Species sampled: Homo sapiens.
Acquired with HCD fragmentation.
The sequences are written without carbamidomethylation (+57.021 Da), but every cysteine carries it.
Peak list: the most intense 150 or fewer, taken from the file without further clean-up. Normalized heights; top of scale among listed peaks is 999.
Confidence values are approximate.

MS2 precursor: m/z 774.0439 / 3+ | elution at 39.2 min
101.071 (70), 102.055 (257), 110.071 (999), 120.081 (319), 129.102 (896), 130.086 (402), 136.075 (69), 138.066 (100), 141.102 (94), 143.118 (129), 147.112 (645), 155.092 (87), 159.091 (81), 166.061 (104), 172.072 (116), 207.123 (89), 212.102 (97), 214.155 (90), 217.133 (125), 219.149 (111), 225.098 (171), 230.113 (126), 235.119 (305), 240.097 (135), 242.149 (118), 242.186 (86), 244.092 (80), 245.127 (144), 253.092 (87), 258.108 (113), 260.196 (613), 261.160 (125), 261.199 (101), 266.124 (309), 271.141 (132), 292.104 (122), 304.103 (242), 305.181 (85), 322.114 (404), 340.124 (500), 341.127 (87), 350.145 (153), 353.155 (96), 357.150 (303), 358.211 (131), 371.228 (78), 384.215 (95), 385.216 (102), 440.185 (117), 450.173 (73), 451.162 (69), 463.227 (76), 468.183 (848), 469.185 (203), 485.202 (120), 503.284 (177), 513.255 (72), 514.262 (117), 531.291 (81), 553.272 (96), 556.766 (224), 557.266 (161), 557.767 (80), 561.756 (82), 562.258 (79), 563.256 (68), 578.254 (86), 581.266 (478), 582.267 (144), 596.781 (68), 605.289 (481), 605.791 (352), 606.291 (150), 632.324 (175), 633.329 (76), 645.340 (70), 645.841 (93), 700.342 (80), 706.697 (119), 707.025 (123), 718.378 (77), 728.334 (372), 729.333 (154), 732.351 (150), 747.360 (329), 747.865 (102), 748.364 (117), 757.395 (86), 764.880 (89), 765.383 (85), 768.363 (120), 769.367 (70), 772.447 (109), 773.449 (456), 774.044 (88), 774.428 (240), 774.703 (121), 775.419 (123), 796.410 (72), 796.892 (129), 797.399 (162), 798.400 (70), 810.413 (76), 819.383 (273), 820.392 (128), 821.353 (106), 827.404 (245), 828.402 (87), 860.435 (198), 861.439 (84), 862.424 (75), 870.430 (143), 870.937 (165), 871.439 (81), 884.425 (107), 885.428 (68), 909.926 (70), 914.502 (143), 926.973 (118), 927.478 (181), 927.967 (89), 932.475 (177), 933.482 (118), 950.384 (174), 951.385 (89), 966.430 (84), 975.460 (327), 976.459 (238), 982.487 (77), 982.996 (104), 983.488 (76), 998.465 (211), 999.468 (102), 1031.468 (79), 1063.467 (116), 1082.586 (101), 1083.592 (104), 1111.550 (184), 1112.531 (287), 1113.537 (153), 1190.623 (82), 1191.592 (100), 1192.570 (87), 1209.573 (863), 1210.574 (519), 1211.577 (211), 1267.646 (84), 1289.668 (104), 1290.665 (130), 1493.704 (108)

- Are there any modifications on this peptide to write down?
  None.

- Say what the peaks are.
  y1 +K (147.11), y2 +L (260.20), y4 +NE (503.28), y5 +E (632.32), y7 +ID (860.44), y8 +D (975.46), y9++ +H (556.77), y10 +P (1209.57), y10++ (605.29), y14++ (796.89), y15++ +F (870.43), y16++ +L (926.97), b3 +DSH (340.12), b4 +Q (468.18), b5 +L (581.27), b6 +F (728.33), b7 +V (827.40), b8 +G (884.43), b9 +N (998.47), b10 +L (1111.55), y1-H2O (129.10), y1-NH3 (130.09), y2-H2O (242.19), y3-H2O (371.23), y10-NH3++ (596.78), y17-NH3++ (982.49), b3-H2O (322.11), b4-H2O (450.17), a4 (440.19), a5 (553.27), a6 (700.34), precursor-NH3+++ (768.36), precursor+++ (774.04), int(GN) (172.07), int(PH-CO) (207.12), int(QL-CO) (214.16), int(SH) (225.10), int(PH) (235.12), int(QL) (242.15), int(EN) (244.09), int(HD) (253.09), int(LF) (261.16), int(HQ) (266.12), int(VGN) (271.14), int(PHD) (350.15), int(SHQ) (353.16), int(LPHD) (463.23), int(PHDID) (578.25), Q immonium (101.07), E immonium (102.06), H immonium (110.07), F immonium (120.08), y2 M+1 (261.20), b3 M+1 (341.13), b4 M+1 (469.19), y9++ M+1 (557.27), y9++ M+2 (557.77), b5 M+1 (582.27), y10++ M+1 (605.79), y10++ M+2 (606.29), y5 M+1 (633.33), b6 M+1 (729.33), y14++ M+1 (797.40), b7 M+1 (828.40), y7 M+1 (861.44), y15++ M+1 (870.94), y15++ M+2 (871.44), b8 M+1 (885.43), y16++ M+1 (927.48), y8 M+1 (976.46), y17-NH3++ M+1 (983.00), b9 M+1 (999.47), y10 M+1 (1210.57), y10 M+2 (1211.58)

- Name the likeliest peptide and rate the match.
  DSHQLFVGNLPHDIDENELK, very strong, 99%

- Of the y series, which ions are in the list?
  y1, y2, y4, y5, y7, y8, y9, y10, y14, y15 and y16.

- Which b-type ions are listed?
  b3, b4, b5, b6, b7, b8, b9 and b10.